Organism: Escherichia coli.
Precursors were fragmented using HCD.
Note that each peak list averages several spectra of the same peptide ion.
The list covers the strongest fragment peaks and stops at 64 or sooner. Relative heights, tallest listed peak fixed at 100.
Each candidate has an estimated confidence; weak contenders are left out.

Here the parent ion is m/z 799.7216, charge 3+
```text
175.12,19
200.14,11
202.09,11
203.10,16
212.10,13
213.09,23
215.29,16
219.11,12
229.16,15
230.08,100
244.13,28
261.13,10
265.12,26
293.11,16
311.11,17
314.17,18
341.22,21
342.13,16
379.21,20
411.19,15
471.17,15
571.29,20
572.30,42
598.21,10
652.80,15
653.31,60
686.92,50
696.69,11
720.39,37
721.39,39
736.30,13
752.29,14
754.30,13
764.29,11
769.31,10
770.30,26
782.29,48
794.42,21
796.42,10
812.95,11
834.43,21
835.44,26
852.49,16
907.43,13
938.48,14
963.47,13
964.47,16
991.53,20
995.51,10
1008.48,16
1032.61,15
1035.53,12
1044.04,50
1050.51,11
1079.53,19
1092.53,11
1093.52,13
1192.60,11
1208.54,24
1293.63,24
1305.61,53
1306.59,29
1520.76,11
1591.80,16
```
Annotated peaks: 907.43: y7, 1008.48: y8 +T, 1079.53: y9 +A, 1192.60: y10 +L, 1293.63: y11 +T, 1520.76: y13 +NI, 1591.80: y14 +A, 796.42: y14++, 938.48: y18++, 995.51: y19++ +N, 1044.04: y20++ +P, 311.11: b2 +YM[+15.9949], 244.13: y2-H2O, 1035.53: y20-NH3++
Putative peptide: YM[+15.9949]PNGGAVANITLATSESWRDK, fairly confident
Calculated mass: 2396.1431 Da
Explained intensity: 18%
Protein: Single-stranded DNA-binding protein (ssb, P0AGE0)
Residues: 23-44
Organism: Escherichia coli
Residues the ladder does not order: Y1-M2, G5-V8, N10-I11, S16-K22